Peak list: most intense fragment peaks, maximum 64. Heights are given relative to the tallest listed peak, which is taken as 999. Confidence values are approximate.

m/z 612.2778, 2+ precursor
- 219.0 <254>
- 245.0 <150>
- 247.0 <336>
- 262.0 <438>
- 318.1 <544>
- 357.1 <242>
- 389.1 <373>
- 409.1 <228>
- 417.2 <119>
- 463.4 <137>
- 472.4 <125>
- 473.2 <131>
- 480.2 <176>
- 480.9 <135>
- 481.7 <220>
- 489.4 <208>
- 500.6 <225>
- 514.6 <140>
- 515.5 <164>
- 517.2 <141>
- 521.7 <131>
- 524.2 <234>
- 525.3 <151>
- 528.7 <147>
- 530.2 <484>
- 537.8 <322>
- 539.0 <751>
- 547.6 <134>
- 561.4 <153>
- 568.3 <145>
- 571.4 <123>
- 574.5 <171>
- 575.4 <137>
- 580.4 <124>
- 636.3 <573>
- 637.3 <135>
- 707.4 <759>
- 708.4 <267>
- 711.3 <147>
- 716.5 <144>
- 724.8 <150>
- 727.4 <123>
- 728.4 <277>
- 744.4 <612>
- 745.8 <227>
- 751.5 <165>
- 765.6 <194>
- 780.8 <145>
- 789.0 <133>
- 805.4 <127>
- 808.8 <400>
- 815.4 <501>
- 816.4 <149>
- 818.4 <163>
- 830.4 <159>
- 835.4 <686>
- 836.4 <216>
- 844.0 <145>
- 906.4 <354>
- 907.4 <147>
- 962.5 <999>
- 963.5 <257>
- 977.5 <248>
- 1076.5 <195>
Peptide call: DMAAQARAFNE
Certainty: 99%
Mods: none
Formula: C50H78N16O18S
Theoretical neutral mass: 1222.5401 Da
Precursor error: +0.8 ppm
Matched intensity: 59%
Bond coverage: 9 of 10
Taxon: Schizosaccharomyces pombe
Measured neutral mass: 1222.541 Da
Residues whose order the peaks leave open: D1-M2
Annotated peaks:
| m/z | ion |
|---|---|
| 219.0 | a2 |
| 247.0 | b2 |
| 262.0 | y2 |
| 318.1 | b3 |
| 389.1 | b4 |
| 409.1 | y3 |
| 480.2 | y4 |
| 489.4 | y9^2 |
| 517.2 | b5 |
| 539.0 | b10^2 |
| 636.3 | y5 |
| 637.3 | y5 iso1 |
| 707.4 | y6 |
| 708.4 | y6 iso1 |
| 727.4 | b7-NH3 |
| 744.4 | b7 |
| 815.4 | b8 |
| 816.4 | b8 iso1 |
| 835.4 | y7 |
| 836.4 | y7 iso1 |
| 906.4 | y8 |
| 907.4 | y8 iso1 |
| 962.5 | b9 |
| 963.5 | b9 iso1 |
| 977.5 | y9 |
| 1076.5 | b10 |

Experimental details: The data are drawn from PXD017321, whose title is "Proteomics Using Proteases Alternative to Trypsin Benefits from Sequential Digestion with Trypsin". The biological material was derived from Schizosaccharomyces pombe OY26. Conditions of this sample: strain: oy26; material: whole cell lysate; extract: in-gel digest with GluC. The enzyme used for digestion was Glu-C. Precursors were fragmented using CID; instrument: LTQ Orbitrap Elite. Low-resolution MS/MS; allow 0.5 m/z on fragment masses.